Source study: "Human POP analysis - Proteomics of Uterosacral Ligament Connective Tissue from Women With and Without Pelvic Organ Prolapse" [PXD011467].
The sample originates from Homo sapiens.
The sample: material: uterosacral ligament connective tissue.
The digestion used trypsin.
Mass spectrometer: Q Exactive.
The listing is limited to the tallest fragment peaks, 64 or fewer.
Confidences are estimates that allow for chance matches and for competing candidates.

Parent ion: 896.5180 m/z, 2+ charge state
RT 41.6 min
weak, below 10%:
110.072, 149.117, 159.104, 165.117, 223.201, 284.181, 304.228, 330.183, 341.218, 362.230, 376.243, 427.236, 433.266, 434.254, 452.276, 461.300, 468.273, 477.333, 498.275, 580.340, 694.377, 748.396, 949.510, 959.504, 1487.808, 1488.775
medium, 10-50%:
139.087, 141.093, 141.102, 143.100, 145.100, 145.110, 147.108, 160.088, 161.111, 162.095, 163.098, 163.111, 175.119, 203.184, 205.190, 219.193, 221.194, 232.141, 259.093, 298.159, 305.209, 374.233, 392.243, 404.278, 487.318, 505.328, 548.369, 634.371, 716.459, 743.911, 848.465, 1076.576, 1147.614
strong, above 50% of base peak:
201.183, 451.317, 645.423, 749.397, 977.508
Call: [+304.2054]-SIEDVEVAPPK[+304.2054]
Estimated confidence: 99%
Elemental formula: C66[13C]14H134N18[15N]2O25; Calculated mass: 1791.0239 Da; Precursor error: -1.4 ppm; Backbone bonds with an ion: 10 of 10; Neutral mass: 1791.021 Da; Termini: one end was not made by the enzyme
Fragment annotation:
392.243	b1
451.317	y1
477.333	a2
487.318	b2-H2O
505.328	b2
548.369	y2
634.371	b3
645.423	y3
716.459	y4
749.397	b4
848.465	b5
949.510	a6
959.504	b6-H2O
977.508	b6
1076.576	b7
1147.614	b8